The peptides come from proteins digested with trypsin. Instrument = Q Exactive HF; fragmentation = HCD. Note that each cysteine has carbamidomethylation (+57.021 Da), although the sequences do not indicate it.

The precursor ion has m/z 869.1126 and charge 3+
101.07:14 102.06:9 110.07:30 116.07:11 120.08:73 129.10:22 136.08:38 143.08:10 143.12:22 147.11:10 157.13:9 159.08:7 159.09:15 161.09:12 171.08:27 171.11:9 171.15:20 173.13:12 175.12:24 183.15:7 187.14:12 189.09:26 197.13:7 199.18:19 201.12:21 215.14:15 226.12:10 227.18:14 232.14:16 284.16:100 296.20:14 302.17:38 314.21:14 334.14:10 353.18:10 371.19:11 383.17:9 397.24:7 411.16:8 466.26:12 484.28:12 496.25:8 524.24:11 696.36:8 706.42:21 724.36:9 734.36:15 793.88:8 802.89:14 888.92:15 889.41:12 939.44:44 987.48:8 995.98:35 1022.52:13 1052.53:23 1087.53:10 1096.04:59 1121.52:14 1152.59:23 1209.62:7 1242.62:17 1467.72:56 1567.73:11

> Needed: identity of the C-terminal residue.
R, that is, arginine.

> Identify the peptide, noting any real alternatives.
STLLSLITGDHPQGYSNDLTLFGR - 99%

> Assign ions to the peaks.
101.07 [immonium Q], 110.07 [immonium H], 120.08 [immonium F], 136.08 [immonium Y], 159.08 [int TG], 161.09 [a(2)], 171.08 [b(2)-H2O], 173.13 [int LS-CO], 175.12 [y(1)], 187.14 [int TL-CO], 189.09 [b(2)], 197.13 [int TL-H2O], 199.18 [int LL-CO], 201.12 [int LS], 215.14 [int TL], 226.12 [int PQ], 227.18 [int LL], 232.14 [y(2)], 284.16 [b(3)-H2O], 296.20 [int LLS-H2O], 302.17 [b(3)], 314.21 [int LLS], 397.24 [b(4)-H2O], 411.16 [int TGDH], 484.28 [b(5)-H2O], 706.42 [y(6)], 734.36 [y(13) 2+], 793.88 [y(14)-H2O 2+], 802.89 [y(14) 2+], 888.92 [y(16) 2+], 939.44 [y(17) 2+], 995.98 [y(18) 2+], 1022.52 [y(9)], 1052.53 [y(19) 2+], 1087.53 [y(20)-NH3 2+], 1096.04 [y(20) 2+], 1152.59 [y(21) 2+], 1242.62 [y(11)], 1467.72 [y(13)]

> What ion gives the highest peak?
m/z 284.16 is b(3)-H2O: the first 3 residues (STL), charge 1+ after loss of water.

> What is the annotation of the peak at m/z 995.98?
mz=995.98; ion=y(18) 2+; description=the last 18 residues (ITGDHPQGYSNDLTLFGR), charge 2+